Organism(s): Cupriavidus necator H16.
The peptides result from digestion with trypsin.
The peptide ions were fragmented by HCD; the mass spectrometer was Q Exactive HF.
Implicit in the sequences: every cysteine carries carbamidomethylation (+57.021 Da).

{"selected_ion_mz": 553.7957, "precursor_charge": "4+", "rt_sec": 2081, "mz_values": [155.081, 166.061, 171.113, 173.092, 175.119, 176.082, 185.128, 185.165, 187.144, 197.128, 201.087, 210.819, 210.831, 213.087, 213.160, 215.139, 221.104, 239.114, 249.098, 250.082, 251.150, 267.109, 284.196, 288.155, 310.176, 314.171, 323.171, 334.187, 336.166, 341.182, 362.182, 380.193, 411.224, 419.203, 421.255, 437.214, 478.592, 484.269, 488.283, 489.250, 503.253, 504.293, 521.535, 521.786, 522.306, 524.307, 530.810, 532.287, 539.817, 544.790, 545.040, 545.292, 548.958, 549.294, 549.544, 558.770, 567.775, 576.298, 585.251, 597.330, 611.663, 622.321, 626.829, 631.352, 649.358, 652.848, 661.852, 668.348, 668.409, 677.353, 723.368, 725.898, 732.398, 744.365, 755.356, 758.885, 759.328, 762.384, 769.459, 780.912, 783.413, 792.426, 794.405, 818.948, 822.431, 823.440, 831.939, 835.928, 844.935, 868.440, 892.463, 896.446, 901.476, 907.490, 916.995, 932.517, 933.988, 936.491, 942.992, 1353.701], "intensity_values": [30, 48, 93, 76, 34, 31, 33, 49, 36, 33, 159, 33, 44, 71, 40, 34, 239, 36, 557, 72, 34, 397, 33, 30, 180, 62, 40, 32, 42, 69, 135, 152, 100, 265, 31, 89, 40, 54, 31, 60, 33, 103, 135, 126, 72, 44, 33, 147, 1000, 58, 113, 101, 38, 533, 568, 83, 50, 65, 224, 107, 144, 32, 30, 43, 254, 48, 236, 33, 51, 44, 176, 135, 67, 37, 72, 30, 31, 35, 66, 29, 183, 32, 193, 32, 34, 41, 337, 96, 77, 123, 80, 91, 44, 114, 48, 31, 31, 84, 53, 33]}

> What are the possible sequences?
- EHLGLPDKEDVREGIITYK - 0.99

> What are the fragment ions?
int(LG) (171.113); int(IT-CO) (187.144); int(IT-H2O) (197.128); int(PD) (213.087); int(IT) (215.139); a2 (239.114); b2-H2O (249.098); int(HL) (251.150); b2 (267.109); int(LGL) (284.196); y2 (310.176); int(PDK) (341.182); b3-H2O (362.182); b3 (380.193); y3 (411.224); b4-H2O (419.203); int(HLGL) (421.255); b4 (437.214); y12+++ (484.269); y18++++ (521.535); y18++++ isotope (521.786); y4 (524.307); y9-H2O++ (530.810); b5-H2O (532.287); y9++ (539.817); precursor-H2O++++ (549.294); precursor-NH3++++ (549.544); b10-H2O++ (558.770); b10++ (567.775); int(PDKED) (585.251); y10++ (597.330); y16+++ (611.663); y17+++ (649.358); y11-H2O++ (652.848); y11++ (661.852); y12++ (725.898); b7-H2O (744.365); b7 (762.384); y13++ (783.413); y14++ (831.939); b15-H2O++ (835.928); b15++ (844.935); b16-H2O++ (892.463); b16++ (901.476); y16++ (916.995); b17-H2O++ (942.992)